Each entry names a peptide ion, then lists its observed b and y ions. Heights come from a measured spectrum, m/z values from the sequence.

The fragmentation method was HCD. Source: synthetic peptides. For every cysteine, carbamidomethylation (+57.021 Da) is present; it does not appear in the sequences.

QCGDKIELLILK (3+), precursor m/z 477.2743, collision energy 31
- 147.113[85] [y1]
- 187.144[3] [y3^2]
- 243.686[7] [y4^2]
- 260.197[100] [y2]
- 289.096[10] [b2]
- 300.228[5] [y5^2]
- 373.281[54] [y3]
- 421.292[3] [y7^2]
- 461.145[5] [b4]
- 472.729[5] [b8^2]
- 485.339[20] [y8^2]
- 486.365[66] [y4]
- 529.271[9] [b9^2]
- 542.852[6] [y9^2]
- 571.363[75] [y10^2]
- 589.240[5] [b5]
- 599.449[72] [y5]
- 651.378[26] [y11^2]
- 728.492[91] [y6]
- 841.576[31] [y7]
- 944.451[3] [b8]
- 1057.535[5] [b9]

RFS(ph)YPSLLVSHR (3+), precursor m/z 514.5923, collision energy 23
- 175.119[5] [y1]
- 200.109[3] [y3^2]
- 249.643[16] [y4^2]
- 304.177[3] [b2]
- 306.185[29] [y5^2]
- 312.178[7] [y2]
- 362.727[9] [y6^2]
- 399.210[58] [y3]
- 409.665[7] [b6^2]
- 454.769[7] [y8^2]
- 466.207[5] [b7^2]
- 498.278[100] [y4]
- 522.749[13] [b8^2]
- 572.284[4] [b9^2]
- 611.362[58] [y5]
- 615.800[2] [b10^2]
- 619.800[2] [y10^2]
- 634.238[9] [b4]
- 693.334[1] [y11^2]
- 724.446[10] [y6]
- 811.478[8] [y7]
- 818.323[26] [b6]
- 931.407[60] [b7]
- 1044.491[19] [b8]
- 1143.560[2] [b9]

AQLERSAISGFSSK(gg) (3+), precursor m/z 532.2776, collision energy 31
- 131.081[1] [y1^2]
- 200.103[83] [b2]
- 261.156[93] [y1]
- 291.648[6] [y4^2]
- 313.187[6] [b3]
- 343.185[5] [b6^2]
- 348.188[82] [y2]
- 363.674[3] [y6^2]
- 378.704[16] [b7^2]
- 435.220[66] [y3]
- 478.762[5] [b9^2]
- 507.272[5] [b10^2]
- 577.302[4] [y10^2]
- 582.288[20] [y4]
- 598.331[4] [b5]
- 639.310[25] [y5]
- 685.363[11] [b6]
- 698.365[63] [y12^2]
- 726.342[59] [y6]
- 756.400[100] [b7]
- 762.394[4] [y13^2]
- 839.426[10] [y7]
- 869.484[41] [b8]
- 956.516[9] [b9]
- 1013.537[29] [b10]
- 1153.596[4] [y10]
- 1160.606[4] [b11]

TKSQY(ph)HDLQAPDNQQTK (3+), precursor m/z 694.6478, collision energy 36
- 147.113[9] [y1]
- 230.150[26] [b2]
- 248.160[11] [y2]
- 376.219[6] [y3]
- 413.168[3] [b6^2]
- 415.704[26] [y7^2]
- 470.682[51] [b7^2]
- 504.278[5] [y4]
- 527.224[16] [b8^2]
- 591.253[22] [b9^2]
- 618.321[18] [y5]
- 626.772[8] [b10^2]
- 688.270[2] [b5]
- 733.348[16] [y6]
- 825.329[3] [b6]
- 830.400[100] [y7]
- 901.437[39] [y8]
- 926.897[8] [y15^2]
- 940.356[11] [b7]
- 1029.496[7] [y9]
- 1053.440[14] [b8]
- 1142.580[6] [y10]
- 1252.536[7] [b10]

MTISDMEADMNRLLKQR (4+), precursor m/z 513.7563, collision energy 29
- 175.119[1] [y1]
- 233.095[13] [b2]
- 415.568[5] [y10^3]
- 431.272[3] [y3]
- 464.296[3] [y7^2]
- 502.262[5] [y12^3]
- 529.816[14] [y8^2]
- 540.605[2] [y13^3]
- 548.238[4] [b5]
- 569.615[12] [y14^3]
- 587.330[24] [y9^2]
- 607.310[13] [y15^3]
- 622.848[47] [y10^2]
- 640.992[2] [y16^3]
- 687.370[31] [y11^2]
- 752.890[20] [y12^2]
- 810.403[29] [y13^2]
- 853.919[100] [y14^2]

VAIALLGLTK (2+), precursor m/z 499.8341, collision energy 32
- 147.113[6] [y1]
- 171.113[62] [b2]
- 248.160[25] [y2]
- 284.197[31] [b3]
- 322.721[2] [y6^2]
- 355.234[30] [b4]
- 361.245[9] [y3]
- 414.781[4] [y8^2]
- 418.266[47] [y4]
- 468.318[18] [b5]
- 531.350[44] [y5]
- 581.402[4] [b6]
- 644.434[59] [y6]
- 715.471[100] [y7]
- 828.555[59] [y8]
- 899.592[28] [y9]

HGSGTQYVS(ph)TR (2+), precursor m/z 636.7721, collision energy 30
- 175.119[33] [y1]
- 195.088[100] [b2]
- 276.167[44] [y2]
- 282.120[20] [b3]
- 339.141[6] [b4]
- 440.189[8] [b5]
- 568.247[11] [b6]
- 731.311[18] [b7]
- 830.379[11] [b8]
- 1078.456[11] [y9]
- 1135.478[10] [y10]